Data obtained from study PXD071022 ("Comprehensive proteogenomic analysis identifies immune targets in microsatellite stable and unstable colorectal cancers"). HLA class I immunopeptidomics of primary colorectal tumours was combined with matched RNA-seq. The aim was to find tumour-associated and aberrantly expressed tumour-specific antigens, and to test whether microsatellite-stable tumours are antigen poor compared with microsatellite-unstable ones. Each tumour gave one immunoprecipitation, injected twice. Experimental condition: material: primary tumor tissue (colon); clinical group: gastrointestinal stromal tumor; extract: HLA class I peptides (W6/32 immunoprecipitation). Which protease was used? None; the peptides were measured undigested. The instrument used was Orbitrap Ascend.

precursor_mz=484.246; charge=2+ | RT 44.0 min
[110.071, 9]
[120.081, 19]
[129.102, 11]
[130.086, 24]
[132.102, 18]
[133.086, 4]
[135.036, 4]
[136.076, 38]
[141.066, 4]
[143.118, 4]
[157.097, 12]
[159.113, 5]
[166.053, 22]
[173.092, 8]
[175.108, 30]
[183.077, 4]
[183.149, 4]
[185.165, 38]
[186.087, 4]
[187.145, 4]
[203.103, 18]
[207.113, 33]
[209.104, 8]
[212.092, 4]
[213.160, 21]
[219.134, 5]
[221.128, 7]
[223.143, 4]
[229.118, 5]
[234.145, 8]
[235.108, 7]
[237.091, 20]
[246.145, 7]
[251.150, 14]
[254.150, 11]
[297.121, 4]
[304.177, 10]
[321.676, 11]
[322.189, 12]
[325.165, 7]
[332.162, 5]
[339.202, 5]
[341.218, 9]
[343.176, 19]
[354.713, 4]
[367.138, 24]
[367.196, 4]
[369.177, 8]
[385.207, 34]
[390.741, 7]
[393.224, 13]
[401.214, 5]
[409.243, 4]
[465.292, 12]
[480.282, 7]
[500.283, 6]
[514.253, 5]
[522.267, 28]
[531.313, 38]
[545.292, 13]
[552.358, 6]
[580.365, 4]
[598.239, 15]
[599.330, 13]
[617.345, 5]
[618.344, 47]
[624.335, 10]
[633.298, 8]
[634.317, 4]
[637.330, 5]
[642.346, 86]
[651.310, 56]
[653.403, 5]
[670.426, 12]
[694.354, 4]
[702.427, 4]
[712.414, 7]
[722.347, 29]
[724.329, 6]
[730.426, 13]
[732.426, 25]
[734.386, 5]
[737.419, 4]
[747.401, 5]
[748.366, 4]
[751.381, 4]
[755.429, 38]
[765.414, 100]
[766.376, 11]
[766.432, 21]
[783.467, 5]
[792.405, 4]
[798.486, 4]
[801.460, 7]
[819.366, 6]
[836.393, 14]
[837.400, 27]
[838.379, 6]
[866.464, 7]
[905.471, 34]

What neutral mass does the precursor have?
966.477 Da; that is (m/z − 1.00728) times 2.

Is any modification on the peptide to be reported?
Negative.

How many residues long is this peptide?
Residues: 9.

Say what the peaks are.
y1+ +L 132.102; y2+ +N 246.145; b2+ +HL 251.150; b3+ +A 322.189; b4+ +A 393.224; b5+ +E 522.267; b6+ +E 651.310; b7+ +A 722.347; b8+ +N 836.393; y2-NH3+ 229.118; b3-H2O+ 304.177; b6-H2O+ 633.298; b8-NH3+ 819.366; a7+ 694.354; imm(H) 110.071

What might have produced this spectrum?
HLAAEEANL
Match probability: 0.99

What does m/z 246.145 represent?
The ion observed at m/z 246.145 is y2+. It represents the last 2 residues (NL), charge 1+.

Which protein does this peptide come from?
NF-kappa-B inhibitor zeta (NFKBIZ, Q9BYH8), residues 618 to 626.

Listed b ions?
b2, b3, b4, b5, b6, b7 and b8.

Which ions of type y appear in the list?
y1 and y2.